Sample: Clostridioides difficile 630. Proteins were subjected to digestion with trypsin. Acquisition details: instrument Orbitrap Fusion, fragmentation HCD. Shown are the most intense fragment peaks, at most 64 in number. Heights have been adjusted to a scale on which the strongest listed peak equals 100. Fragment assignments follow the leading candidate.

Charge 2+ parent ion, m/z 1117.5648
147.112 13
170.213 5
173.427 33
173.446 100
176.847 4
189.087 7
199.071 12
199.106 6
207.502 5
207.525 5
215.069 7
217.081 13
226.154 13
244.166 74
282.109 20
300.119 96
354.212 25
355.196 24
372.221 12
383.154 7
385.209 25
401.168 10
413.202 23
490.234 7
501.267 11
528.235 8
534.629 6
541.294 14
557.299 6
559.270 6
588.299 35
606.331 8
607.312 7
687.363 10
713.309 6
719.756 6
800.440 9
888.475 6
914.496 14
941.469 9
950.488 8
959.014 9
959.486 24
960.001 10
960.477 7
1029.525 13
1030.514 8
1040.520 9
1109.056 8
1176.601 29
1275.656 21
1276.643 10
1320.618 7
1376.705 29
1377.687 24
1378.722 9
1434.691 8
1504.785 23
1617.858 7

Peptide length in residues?
Its length is 20 residues.

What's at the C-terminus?
Lysine [K].

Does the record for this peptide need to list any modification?
None to report.

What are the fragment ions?
- 147.11: y1 +K
- 244.17: y2 +P
- 372.22: y3 +Q
- 501.27: y4 +E
- 588.30: y5 +S
- 687.36: y6 +V
- 800.44: y7 +L
- 914.50: y8 +N
- 1029.53: y9 +D
- 1176.60: y10 +F
- 1275.66: y11 +V
- 1376.71: y12 +T
- 1504.79: y13 +K
- 1617.86: y14 +I
- 959.01: y17++ +PSD
- 217.08: b2 +DT
- 959.49: b9
- 1320.62: b12 +VFD
- 1434.69: b13 +N
- 226.15: y2-H2O
- 354.21: y3-H2O
- 355.20: y3-NH3
- 950.49: y17-NH3++
- 199.07: b2-H2O
- 300.12: b3-H2O
- 941.47: b9-H2O
- 1040.52: b10-H2O
- 189.09: a2
- 1109.06: p-NH3++
- 199.11: int(TP)
- 401.17: int(TPSD)
- 413.20: int(PSDI)
- 541.29: int(PSDIK)

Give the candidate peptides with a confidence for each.
#1 DTTPSDIKTVFDNLVSEQPK: 99%

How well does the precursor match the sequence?
By calculation the m/z is 1117.5630, which means an error of +1.6 ppm.

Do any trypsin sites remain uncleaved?
1; cleavage was missed after K8.

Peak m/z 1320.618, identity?
m/z 1320.618: b12, the first 12 residues (DTTPSDIKTVFD), charge 1+.